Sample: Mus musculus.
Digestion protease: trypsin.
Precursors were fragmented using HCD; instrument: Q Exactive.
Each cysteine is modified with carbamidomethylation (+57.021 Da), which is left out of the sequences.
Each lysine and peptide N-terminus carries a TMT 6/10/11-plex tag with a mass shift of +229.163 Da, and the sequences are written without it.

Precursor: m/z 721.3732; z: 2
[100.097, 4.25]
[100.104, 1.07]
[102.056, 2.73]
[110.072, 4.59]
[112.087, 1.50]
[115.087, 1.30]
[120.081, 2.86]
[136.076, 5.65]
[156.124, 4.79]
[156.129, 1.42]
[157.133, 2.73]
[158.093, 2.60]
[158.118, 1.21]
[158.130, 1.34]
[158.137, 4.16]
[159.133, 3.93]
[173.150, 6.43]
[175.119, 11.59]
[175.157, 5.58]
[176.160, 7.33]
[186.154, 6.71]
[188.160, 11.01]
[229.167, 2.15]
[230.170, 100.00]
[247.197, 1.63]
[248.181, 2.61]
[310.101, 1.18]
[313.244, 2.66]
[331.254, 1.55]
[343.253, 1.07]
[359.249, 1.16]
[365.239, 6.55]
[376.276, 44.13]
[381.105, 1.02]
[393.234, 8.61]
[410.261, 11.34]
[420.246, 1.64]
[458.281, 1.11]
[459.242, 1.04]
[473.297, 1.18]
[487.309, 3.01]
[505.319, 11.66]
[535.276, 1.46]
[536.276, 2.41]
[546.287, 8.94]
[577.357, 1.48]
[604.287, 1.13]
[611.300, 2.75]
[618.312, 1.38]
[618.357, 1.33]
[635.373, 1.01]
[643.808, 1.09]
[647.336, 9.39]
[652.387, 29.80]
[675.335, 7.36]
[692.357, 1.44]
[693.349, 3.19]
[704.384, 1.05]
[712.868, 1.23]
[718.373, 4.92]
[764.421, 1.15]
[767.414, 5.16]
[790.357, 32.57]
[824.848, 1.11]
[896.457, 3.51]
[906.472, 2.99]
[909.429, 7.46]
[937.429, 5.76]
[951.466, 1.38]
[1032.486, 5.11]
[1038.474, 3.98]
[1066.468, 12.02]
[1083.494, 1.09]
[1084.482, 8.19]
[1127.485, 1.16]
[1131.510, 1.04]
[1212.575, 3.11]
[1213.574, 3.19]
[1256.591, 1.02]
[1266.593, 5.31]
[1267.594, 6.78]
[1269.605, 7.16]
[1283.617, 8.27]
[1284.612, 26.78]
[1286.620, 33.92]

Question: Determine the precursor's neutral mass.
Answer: A neutral mass of 1440.732 Da follows from (m/z − 1.00728) × 2.

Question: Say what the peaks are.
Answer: 376.28 y1, 505.32 y2, 652.39 y3, 767.41 y4, 896.46 y5, 393.23 b1, 546.29 b2, 675.34 b3, 790.36 b4, 937.43 b5, 1066.47 b6, 359.25 y1-NH3, 487.31 y2-H2O, 1032.49 y6-NH3, 365.24 a1, 647.34 a3, 909.43 a5, 1038.47 a6, 102.06 E immonium, 110.07 H immonium, 120.08 F immonium, 136.08 Y immonium, 230.17 whole tag

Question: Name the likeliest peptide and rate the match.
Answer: YH(+15.99)EDFEK, 90%